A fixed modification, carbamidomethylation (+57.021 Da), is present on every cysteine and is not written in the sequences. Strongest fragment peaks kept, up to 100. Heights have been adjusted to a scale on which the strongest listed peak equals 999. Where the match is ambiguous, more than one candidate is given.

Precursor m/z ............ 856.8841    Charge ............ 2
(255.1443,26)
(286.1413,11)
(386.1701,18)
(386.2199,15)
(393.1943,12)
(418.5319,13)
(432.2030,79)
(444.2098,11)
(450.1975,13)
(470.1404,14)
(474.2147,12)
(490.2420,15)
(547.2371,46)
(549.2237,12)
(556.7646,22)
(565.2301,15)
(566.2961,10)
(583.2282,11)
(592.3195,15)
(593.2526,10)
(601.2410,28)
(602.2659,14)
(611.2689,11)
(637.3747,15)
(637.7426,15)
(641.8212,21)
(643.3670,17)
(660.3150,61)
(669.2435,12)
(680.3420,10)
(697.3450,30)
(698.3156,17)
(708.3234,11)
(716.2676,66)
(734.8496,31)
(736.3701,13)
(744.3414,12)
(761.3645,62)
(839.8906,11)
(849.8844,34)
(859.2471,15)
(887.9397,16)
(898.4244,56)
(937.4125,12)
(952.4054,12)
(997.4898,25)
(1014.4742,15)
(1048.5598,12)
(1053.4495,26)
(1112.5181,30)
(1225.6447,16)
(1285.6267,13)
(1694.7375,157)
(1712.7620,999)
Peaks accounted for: 432.20 (y3 +CPR), 547.24 (y4 +D), 660.32 (y5 +I), 761.36 (y6 +T), 898.42 (y7 +H), 997.49 (y8 +V), 1112.52 (y9 +D), 556.76 (y9²⁺), 641.82 (y11²⁺ +GL), 734.85 (y13²⁺ +GE), 601.24 (b6), 716.27 (b7 +D), 952.41 (b9 +VH), 1053.45 (b10 +T), 255.14 (y2-NH3), 744.34 (y6-NH3), 490.24 (y8-H2O²⁺), 1712.76 (p), 286.14 (internal GLD)
Sequence: EDGEGLDVHTIDCPR
Estimated confidence: high
Other possibilities: none
Elemental formula: C69H109N21O28S; Precursor mass error: +3.8 ppm; Backbone bonds with an ion: 9 of 14; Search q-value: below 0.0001; Source protein: GTP pyrophosphokinase rsh (spoT, A0A0H3C9W6); Residues: 625-639; Measured neutral mass: 1711.754 Da; Order taken from the database: E1-D2, G3-E4, G5-L6, C13-R15

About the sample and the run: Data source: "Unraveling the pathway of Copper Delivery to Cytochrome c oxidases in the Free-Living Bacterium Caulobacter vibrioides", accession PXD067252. The sample comes from Caulobacter vibrioides NA1000. Conditions of this sample: strain: NA1000; material: whole cells. Digestion enzyme: trypsin. Recorded on timsTOF Pro.